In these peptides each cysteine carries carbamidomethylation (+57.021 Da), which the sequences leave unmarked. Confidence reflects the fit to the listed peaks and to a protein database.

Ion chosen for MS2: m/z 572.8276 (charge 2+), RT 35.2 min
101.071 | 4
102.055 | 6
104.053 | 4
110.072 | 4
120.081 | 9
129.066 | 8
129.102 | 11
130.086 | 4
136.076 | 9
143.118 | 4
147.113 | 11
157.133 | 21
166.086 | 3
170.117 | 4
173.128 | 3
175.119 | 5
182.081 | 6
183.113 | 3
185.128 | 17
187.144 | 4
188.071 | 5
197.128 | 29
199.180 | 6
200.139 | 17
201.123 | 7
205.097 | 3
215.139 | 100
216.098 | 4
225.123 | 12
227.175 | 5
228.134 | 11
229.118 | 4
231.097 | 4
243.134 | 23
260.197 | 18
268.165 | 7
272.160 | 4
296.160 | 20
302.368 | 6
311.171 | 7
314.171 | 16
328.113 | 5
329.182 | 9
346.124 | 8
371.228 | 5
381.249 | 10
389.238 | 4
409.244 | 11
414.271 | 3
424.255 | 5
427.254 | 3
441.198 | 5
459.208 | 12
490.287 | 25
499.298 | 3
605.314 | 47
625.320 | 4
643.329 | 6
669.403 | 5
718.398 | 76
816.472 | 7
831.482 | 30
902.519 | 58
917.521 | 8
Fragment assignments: y1 = 147.113; y2 = 260.197; y3 = 389.238; y4 = 490.287; y5 = 605.314; y6 = 718.398; y7 = 831.482; y8 = 902.519; b2 = 243.134; b3 = 314.171; b4 = 427.254; y1-H2O = 129.102; y1-NH3 = 130.086; y3-H2O = 371.228; y9-H2O^2 = 499.298; b2-H2O = 225.123; b3-H2O = 296.160; b4-H2O = 409.244; a1 = 102.055; a2 = 215.139; internal IA-CO = 157.133; internal IA = 185.128; internal LL-CO = 199.180; internal LD-CO = 201.123; internal LL = 227.175; internal LD = 229.118; internal TE = 231.097; internal DTE-H2O = 328.113; internal DTE = 346.124; internal LDTE = 459.208
Sequence: EIALLDTEIK [firm]
PTMs: none | Molecular formula: C51H89N11O18 | Cleavages seen: 8 of 9 | Neutral mass: 1143.641 Da | Residues whose order the peaks leave open: E1-I2

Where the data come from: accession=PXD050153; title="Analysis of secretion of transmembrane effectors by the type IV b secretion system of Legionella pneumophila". The sample material stems from Legionella pneumophila. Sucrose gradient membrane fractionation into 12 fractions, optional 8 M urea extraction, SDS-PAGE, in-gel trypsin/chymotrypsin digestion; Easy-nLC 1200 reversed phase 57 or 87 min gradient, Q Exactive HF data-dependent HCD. Peptides were generated by digestion with trypsin. Fragmentation | HCD.